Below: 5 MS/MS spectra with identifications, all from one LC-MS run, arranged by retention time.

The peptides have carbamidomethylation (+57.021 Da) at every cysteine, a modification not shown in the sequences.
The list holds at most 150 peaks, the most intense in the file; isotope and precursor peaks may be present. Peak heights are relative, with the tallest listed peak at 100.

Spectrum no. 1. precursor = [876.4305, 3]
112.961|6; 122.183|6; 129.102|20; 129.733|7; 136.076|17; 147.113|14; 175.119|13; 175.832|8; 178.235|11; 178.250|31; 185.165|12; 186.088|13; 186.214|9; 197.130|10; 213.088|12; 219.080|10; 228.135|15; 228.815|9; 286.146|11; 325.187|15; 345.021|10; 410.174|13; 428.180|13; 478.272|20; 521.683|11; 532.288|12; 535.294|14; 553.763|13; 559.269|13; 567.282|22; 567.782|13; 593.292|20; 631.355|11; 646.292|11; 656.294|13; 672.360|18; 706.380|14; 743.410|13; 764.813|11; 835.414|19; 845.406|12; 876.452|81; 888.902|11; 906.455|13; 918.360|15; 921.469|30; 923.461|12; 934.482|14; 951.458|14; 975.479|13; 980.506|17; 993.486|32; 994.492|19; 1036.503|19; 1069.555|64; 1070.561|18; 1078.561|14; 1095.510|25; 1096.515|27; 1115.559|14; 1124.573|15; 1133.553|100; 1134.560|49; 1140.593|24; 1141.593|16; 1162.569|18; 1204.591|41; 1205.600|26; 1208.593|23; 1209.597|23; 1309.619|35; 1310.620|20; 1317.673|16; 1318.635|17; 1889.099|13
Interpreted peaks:
y1 +K	147.113
y4 +AM[+15.9949]I	478.272
y5 +D	593.292
y6 +I	706.380
y8 +SQ	921.469
y9 +D	1036.503
y10 +P	1133.553
y10++	567.282
y11 +A	1204.591
y12 +I	1317.673
b5	559.269
b6 +L	672.360
b7 +Y	835.414
b8 +A	906.455
b9 +S	993.486
b12 +MGQ	1309.619
y1-H2O	129.102
y10-CH4SO	1069.555
y10-H2O	1115.559
y11-CH4SO	1140.593
b9-H2O	975.479
b10-H2O++	553.763
b12-H2O++	646.292
int. GQ	186.088
int. PD	213.088
int. SM	219.080
int. PDSQ	428.180
imm(Y)	136.076
y10++ M+1	567.782
b9 M+1	994.492
y10-CH4SO M+1	1070.561
y10 M+1	1134.560
y11-CH4SO M+1	1141.593
y11 M+1	1205.600
b12 M+1	1310.620
Candidates:
1. SDLKDLYASMGQIAPDSQIDAM[+15.9949]IK isolated at M+1 0.99

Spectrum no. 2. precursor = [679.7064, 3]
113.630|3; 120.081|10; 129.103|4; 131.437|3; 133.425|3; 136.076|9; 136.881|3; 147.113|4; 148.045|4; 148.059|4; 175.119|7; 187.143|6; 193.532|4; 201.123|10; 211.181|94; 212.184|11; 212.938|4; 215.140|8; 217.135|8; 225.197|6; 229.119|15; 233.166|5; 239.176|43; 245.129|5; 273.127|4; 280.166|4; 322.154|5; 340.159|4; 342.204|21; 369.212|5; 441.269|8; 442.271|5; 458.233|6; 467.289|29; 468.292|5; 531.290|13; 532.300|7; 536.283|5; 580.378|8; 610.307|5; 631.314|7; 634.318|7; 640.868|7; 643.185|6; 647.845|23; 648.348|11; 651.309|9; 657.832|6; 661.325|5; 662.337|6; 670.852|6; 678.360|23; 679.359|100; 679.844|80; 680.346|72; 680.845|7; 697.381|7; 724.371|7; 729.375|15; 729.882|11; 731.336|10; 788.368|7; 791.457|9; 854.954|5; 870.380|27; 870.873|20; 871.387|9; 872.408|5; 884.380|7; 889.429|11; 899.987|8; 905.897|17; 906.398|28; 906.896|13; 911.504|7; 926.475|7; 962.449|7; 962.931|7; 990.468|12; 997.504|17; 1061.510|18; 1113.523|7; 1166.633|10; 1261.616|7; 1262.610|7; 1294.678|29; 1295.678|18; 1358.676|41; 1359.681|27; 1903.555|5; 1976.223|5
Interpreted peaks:
y1 +R	175.119
y2 +M[+15.9949]	322.154
y5 +VTE	651.309
y6 +H	788.368
y7 +T	889.429
y8 +T	990.468
y9 +A	1061.510
y11 +TV	1261.616
y11++	631.314
y12 +P	1358.676
y13++ +V	729.375
y16++ +LDI	899.987
b2 +[+26.0157]-LV	239.176
b4 +LD	467.289
b5 +I	580.378
y6-CH4SO	724.371
y7-NH3	872.408
y8-CH4SO	926.475
y9-CH4SO	997.504
y12-CH4SO	1294.678
y13-CH4SO++	697.381
a2	211.181
int. TV	201.123
int. LD	229.119
int. LDI	342.204
int. PTVA	369.212
int. VLDI	441.269
a2 M+1	212.184
int. VLDI M+1	442.271
b4 M+1	468.292
y13++ M+1	729.882
y11 M+1	1262.610
y12-CH4SO M+1	1295.678
y12 M+1	1359.681
Candidates:
1. [+26.0157]-LVLDIVPTVATTHVTEM[+15.9949]R 0.85

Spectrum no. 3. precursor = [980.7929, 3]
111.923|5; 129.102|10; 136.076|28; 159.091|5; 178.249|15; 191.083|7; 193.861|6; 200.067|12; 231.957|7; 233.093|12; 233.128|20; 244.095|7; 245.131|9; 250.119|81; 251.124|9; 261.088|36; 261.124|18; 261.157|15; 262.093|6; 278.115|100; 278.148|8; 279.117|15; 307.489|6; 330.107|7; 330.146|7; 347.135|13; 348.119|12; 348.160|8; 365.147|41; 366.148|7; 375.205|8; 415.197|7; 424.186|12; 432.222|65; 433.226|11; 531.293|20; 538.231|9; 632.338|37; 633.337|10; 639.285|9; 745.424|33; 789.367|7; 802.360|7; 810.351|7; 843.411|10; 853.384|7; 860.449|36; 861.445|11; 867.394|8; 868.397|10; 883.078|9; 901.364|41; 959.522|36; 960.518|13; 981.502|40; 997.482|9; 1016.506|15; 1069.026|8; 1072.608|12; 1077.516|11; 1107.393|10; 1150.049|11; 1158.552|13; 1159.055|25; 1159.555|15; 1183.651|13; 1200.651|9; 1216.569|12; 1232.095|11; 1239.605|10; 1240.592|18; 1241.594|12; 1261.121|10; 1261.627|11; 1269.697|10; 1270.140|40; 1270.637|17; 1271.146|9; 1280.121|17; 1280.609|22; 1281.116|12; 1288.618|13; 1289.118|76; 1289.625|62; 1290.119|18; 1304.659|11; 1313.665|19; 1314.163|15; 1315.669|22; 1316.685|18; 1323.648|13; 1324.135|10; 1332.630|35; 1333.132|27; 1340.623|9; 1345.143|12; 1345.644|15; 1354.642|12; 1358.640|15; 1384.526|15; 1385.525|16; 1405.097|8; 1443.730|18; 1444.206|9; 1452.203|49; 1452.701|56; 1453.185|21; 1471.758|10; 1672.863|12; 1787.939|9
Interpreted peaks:
y2 +NK	261.157
y3 +N	375.205
y4 +G	432.222
y5 +V	531.293
y6 +T	632.338
y7 +L	745.424
y8 +D	860.449
y9 +V	959.522
y10 +I	1072.608
y11 +Q	1200.651
y12 +D	1315.669
y20++	1158.552
y22++ +PY	1288.618
b2 +NY	278.115
b3 +S	365.147
b11	1384.526
b23++	1340.623
y1-H2O	129.102
y4-NH3	415.197
y8-NH3	843.411
y11-NH3	1183.651
y20-NH3++	1150.049
y22-NH3++	1280.121
y23-NH3++	1323.648
b2-NH3	261.088
b3-H2O	347.135
b3-NH3	348.119
a2	250.119
int. PY-CO	233.128
int. DQ	244.095
int. PY	261.124
int. PYY	424.186
int. PYYN	538.231
int. PYYNT	639.285
imm(Y)	136.076
a2 M+1	251.124
b2-NH3 M+1	262.093
b2 M+1	279.117
b3 M+1	366.148
y4 M+1	433.226
y6 M+1	633.337
y8 M+1	861.445
y9 M+1	960.518
y20++ M+1	1159.055
y20++ M+2	1159.555
b11 M+1	1385.525
Candidates:
1. NYSPYYNTIDDLKDQIVDLTVGNNK + a potassium ion in place of a proton (+37.956 Da) (site open) 0.90

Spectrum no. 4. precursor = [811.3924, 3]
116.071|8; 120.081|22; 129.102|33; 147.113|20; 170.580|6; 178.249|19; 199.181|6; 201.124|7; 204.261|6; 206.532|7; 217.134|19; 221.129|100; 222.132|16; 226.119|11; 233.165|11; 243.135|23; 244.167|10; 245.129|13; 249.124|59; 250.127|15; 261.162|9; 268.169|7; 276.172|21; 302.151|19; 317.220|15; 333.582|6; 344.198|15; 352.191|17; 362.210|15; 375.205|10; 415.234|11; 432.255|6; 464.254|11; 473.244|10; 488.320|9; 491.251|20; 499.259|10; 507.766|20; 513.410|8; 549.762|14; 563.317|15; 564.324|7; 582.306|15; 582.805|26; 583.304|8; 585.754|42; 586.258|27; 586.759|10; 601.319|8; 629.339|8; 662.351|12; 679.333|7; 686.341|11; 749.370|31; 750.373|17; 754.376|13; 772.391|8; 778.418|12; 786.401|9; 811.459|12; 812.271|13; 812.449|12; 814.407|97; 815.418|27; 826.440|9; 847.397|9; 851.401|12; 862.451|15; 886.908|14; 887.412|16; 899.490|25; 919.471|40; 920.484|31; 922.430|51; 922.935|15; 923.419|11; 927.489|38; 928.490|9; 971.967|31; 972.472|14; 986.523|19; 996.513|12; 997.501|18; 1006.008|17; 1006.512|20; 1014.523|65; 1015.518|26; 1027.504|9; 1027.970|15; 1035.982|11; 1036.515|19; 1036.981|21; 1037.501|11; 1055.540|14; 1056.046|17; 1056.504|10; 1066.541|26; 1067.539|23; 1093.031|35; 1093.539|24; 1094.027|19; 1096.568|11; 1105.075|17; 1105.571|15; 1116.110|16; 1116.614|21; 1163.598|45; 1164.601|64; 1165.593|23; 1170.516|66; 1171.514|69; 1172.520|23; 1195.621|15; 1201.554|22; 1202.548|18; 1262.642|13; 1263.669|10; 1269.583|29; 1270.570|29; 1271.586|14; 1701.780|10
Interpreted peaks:
y1 +K	147.113
y3 +AV	317.220
y7	749.370
y8 +I	862.451
y9 +G	919.471
y10 +F	1066.541
y11 +P	1163.598
y11++	582.306
y12 +V	1262.642
y20++	1035.982
b2 +TF	249.124
b3 +L	362.210
b4 +E	491.251
b11	1170.516
b12 +V	1269.583
y1-H2O	129.102
b3-H2O	344.198
b4-H2O	473.244
a2	221.129
int. PFG	302.151
int. PFGI	415.234
imm(F)	120.081
a2 M+1	222.132
b2 M+1	250.127
y7 M+1	750.373
y10 M+1	1067.539
y11 M+1	1164.601
b11 M+1	1171.514
b11 M+2	1172.520
Candidates:
1. TFLEVAAGIDDVPFGISTEDAVK with a potassium ion in place of a proton (+37.956 Da); the site is not settled 0.90

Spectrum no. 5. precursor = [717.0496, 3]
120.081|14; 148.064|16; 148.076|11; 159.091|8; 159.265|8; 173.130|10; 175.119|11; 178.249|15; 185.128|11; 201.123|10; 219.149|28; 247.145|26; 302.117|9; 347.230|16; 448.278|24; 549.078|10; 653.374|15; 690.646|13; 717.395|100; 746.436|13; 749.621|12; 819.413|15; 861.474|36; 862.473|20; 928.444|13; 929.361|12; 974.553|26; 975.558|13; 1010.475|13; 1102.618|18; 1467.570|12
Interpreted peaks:
y3 +SLK	347.230
y4 +T	448.278
y7 +QAV	746.436
y8 +D	861.474
y9 +I	974.553
y10 +Q	1102.618
b2 +VF	247.145
b7	819.413
a2	219.149
int. LS-CO	173.130
int. LS	201.123
int. WD	302.117
imm(F)	120.081
imm(W)	159.091
y8 M+1	862.473
y9 M+1	975.558
Candidates:
1. VFLSAWDVQQIDQAVTSLK isolated at M+1 0.90

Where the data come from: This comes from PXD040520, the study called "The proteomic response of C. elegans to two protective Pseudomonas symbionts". Species: Caenorhabditis elegans. Conditions of this sample: material: whole body; genotype: wild type; treatment: Escherichia coli OP50 (control); time: 12 h post L4 (young adult); medium: peptone-free medium plates. The peptides come from proteins digested with trypsin. Note that the data were acquired on Orbitrap Fusion Lumos with HCD fragmentation.